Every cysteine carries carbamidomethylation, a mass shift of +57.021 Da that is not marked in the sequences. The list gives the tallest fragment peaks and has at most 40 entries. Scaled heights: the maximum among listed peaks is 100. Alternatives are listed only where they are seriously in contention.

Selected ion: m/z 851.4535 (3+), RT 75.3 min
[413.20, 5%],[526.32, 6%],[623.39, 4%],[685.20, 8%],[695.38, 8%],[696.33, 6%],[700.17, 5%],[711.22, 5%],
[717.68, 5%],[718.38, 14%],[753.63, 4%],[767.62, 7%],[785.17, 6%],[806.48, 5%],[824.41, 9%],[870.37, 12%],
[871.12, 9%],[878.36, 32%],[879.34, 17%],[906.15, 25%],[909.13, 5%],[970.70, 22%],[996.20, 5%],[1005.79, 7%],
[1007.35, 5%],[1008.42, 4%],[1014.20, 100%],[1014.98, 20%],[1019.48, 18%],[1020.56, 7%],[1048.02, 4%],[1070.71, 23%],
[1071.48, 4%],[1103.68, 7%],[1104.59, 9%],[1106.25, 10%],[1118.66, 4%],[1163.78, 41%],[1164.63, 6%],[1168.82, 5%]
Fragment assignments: {"1014.20": "y19++", "1163.78": "y22++", "906.15": "y17++", "1070.71": "y20++", "970.70": "y18++", "1019.48": "y9", "718.38": "y6", "870.37": "b9 or y16++", "1106.25": "y21++", "685.20": "y12++", "767.62": "b15++", "1020.56": "y9 iso1", "1103.68": "b21++", "785.17": "y14++", "526.32": "b5", "909.13": "b18-H2O++", "413.20": "b4", "1118.66": "y10"}
Sequence: LLDAISEAGNVTHLVSTLEELEAK
P(correct): 0.99
Could also be: none in contention
Chemical formula: C111H186N28O40
Calculated mass: 2551.3381 Da
Precursor mass error: +0.2 ppm
Matched intensity: 64%
Bonds covered: 12 of 23
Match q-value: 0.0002
From protein: Succinate dehydogenase/fumarate reductase N-terminal domain-containing protein (TCDM_05189, V5BNQ0)
Protein positions: 286-309
Protein's organism: Trypanosoma cruzi
Observed mass: 2551.339 Da
Residues the ladder does not order: A8-N10, V11-T12, H13-L14, S16-L18, E19-L21, E22-K24

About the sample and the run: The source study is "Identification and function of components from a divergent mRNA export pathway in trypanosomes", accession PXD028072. Organism: Trypanosoma cruzi Dm28c. Sample details: strain: Dm28c; genotype: wild type. The proteins were cleaved with trypsin. The mass spectrometer used for acquisition was LTQ Orbitrap XL ETD. The fragment scans are low resolution (about ±0.5 m/z).